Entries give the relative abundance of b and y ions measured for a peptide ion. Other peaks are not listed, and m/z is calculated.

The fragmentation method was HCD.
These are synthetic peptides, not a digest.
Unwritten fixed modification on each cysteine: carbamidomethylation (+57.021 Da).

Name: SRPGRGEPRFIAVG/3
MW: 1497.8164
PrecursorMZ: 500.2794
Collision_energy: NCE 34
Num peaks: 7
175.11 20 y2
244.14 20 b2
277.66 10 b5++
370.69 60 b7++
628.35 100 y12++
662.87 20 b12++
759.45 30 y7

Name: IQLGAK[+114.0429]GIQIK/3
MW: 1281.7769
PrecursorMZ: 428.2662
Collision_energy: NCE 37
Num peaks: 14
147.11 59 y1
242.15 94 b2
260.20 42 y2
388.26 30 y3
400.75 7 y6++
412.26 10 b4
483.29 7 b5
501.34 14 y4
558.36 100 y5
725.43 8 b6
782.45 8 b7
800.50 23 y6
871.54 19 y7
928.56 25 y8

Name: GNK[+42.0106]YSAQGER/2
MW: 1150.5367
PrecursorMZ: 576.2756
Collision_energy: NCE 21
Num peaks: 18
172.07 6 b2
175.12 9 y1
304.16 3 y2
342.18 96 b3
361.18 29 y3
489.24 18 y4
490.74 71 y8++
505.24 26 b4
547.76 7 y9++
560.28 26 y5
592.27 8 b5
647.31 100 y6
663.31 5 b6
791.37 7 b7
810.37 91 y7
848.39 1 b8
977.43 3 b9
980.48 10 y8

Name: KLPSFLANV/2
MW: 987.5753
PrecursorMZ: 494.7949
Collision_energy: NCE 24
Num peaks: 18
118.09 33 y1
232.13 75 y2
242.19 47 b2
303.17 19 y3
339.24 6 b3
343.72 19 b6++
379.23 23 b7++
416.25 10 y4
426.27 5 b4
436.26 15 b8++
563.32 3 y5
573.34 36 b5
650.35 4 y6
686.42 70 b6
747.40 53 y7
757.46 100 b7
860.49 2 y8
871.50 77 b8

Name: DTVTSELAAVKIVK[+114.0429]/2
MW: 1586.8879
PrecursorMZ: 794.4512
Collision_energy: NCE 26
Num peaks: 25
217.08 11 b2
261.16 85 y1
316.15 13 b3
360.22 41 y2
417.20 30 b4
473.31 15 y3
504.23 4 b5
601.40 56 y4
633.27 19 b6
636.88 14 y11++
686.41 9 y12++
700.47 41 y5
746.36 21 b7
771.51 73 y6
817.39 26 b8
842.55 100 y7
888.43 28 b9
955.63 60 y8
987.50 18 b10
1084.67 30 y9
1115.59 3 b11
1171.70 42 y10
1228.68 35 b12
1272.75 35 y11
1327.75 50 b13

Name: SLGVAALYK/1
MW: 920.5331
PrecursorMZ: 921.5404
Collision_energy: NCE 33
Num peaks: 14
147.11 37 y1
201.12 30 b2
258.14 86 b3
310.18 100 y2
357.21 43 b4
423.26 78 y3
428.25 49 b5
494.30 68 y4
499.29 87 b6
565.33 72 y5
612.37 25 b7
664.40 10 y6
721.42 32 y7
775.43 6 b8

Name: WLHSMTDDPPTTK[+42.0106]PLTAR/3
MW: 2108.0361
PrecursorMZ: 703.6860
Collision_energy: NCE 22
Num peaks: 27
279.17 11 y5++
347.20 3 y3
364.23 2 y6++
414.75 6 y7++
437.23 3 b3
460.29 1 y4
493.71 12 b8++
513.80 22 y9++
542.23 21 b9++
557.34 68 y5
562.33 100 y10++
590.76 10 b10++
619.84 5 y11++
641.28 8 b11++
655.30 2 b5
691.81 3 b12++
727.45 15 y6
776.86 23 b13++
828.49 17 y7
929.54 13 y8
986.40 73 b8
1026.59 30 y9
1083.46 10 b9
1123.65 1 y10
1281.56 4 b11
1382.60 3 b12
1552.71 4 b13

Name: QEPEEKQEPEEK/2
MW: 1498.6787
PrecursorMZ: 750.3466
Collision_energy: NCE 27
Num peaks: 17
147.11 3 y1
258.11 15 b2
276.16 6 y2
502.25 14 y4
508.75 1 y8++
621.80 72 y10++
631.29 3 y5
677.29 4 b11++
686.32 1 y11++
741.34 100 b6
759.35 4 y6
887.45 6 y7
998.44 4 b8
1016.49 4 y8
1145.53 1 y9
1224.54 3 b10
1242.58 25 y10

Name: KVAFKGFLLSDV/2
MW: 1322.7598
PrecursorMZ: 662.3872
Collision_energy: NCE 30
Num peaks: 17
118.09 26 y1
228.17 21 b2
233.11 56 y2
299.21 11 b3
320.15 27 y3
446.28 31 b4
502.82 21 b9++
546.31 11 y5
574.37 23 b5
603.85 100 b11++
778.46 10 b7
878.50 13 y8
891.55 34 b8
1004.63 50 b9
1091.66 19 b10
1096.60 61 y10
1195.67 27 y11

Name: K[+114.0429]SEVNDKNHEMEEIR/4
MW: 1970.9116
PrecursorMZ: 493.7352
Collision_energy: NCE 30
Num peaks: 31
175.12 27 y1
288.20 63 y2
330.18 3 b2
339.17 5 y5++
389.52 6 b9+++
395.86 8 y9+++
403.69 3 y6++
417.25 33 y3
432.54 11 b10+++
434.20 6 y10+++
459.22 25 b3
472.22 24 y7++
476.22 4 b11+++
505.24 15 y12+++
529.24 19 y8++
546.29 74 y4
548.25 10 y13+++
558.29 5 b4
577.27 73 y14+++
583.78 20 b9++
593.29 37 y9++
648.30 6 b10++
650.80 47 y10++
677.33 100 y5
707.82 62 y11++
757.36 33 y12++
806.37 35 y6
821.88 16 y13++
865.39 40 y14++
943.43 12 y7
1057.47 7 y8